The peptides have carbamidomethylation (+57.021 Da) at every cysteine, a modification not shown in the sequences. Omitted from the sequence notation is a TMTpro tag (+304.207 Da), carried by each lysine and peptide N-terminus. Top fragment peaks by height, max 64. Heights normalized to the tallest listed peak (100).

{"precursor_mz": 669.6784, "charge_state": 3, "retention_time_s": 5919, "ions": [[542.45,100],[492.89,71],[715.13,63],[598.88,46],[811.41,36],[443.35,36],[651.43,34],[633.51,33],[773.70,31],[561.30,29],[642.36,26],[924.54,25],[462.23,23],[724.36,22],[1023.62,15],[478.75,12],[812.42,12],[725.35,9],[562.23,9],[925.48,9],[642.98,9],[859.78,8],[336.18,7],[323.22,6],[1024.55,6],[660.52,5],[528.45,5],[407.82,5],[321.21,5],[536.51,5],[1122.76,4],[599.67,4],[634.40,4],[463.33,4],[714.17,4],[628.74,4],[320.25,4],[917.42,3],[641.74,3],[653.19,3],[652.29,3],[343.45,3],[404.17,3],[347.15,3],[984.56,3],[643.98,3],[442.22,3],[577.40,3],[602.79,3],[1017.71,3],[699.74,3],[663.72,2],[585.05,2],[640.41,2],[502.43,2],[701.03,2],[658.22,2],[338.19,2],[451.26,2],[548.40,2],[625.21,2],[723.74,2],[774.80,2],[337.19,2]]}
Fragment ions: b7++ or a2 (542.45) | b6++ (492.89) | b10-H2O++ (715.13) | b8++ (598.88) | y7 (811.41) | b5++ (443.35) | b9-H2O++ (633.51) | b11++ (773.70) | y5 (561.30) | b9++ (642.36) | y8 (924.54) | y4 (462.23) | y6 (724.36) | y9 (1023.62) | y7 M+1 (812.42) | y6 M+1 (725.35) | y5 M+1 (562.23) | y8 M+1 (925.48) | y9 M+1 (1024.55) | y10 (1122.76) | y4 M+1 (463.33) | y3 (347.15) | b6 (984.56) | b1 (442.22)
Best candidate: HQDEAVVLSYVN[Deamidated]GDR
Confidence in the match: 98%
Molecular formula: C80[13C]7H136N22[15N]2O30
Calculated monoisotopic mass: 2006.0030 Da
Cleavages seen: 9 of 14
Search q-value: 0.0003
Source protein: Cation-independent mannose-6-phosphate receptor (IGF2R, P11717)
Position in protein: 1878-1892
Species: Homo sapiens
Stretches of unproven order: Q2-A5, G13-R15

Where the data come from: The analysed material came from Homo sapiens. Sample conditions: strain: HEK293A; material: cells; extract: streptavidin pulldown of biotinylated proteins; multiplexed conditions: Galphaq(Q209L)-TurboID, Galphaq(wild type)-TurboID, TurboID-CaaX control. For digestion, trypsin was used. Peptides were fragmented with CID and the spectra were recorded on Orbitrap Fusion. MS2 resolution: low (0.5 m/z tolerance).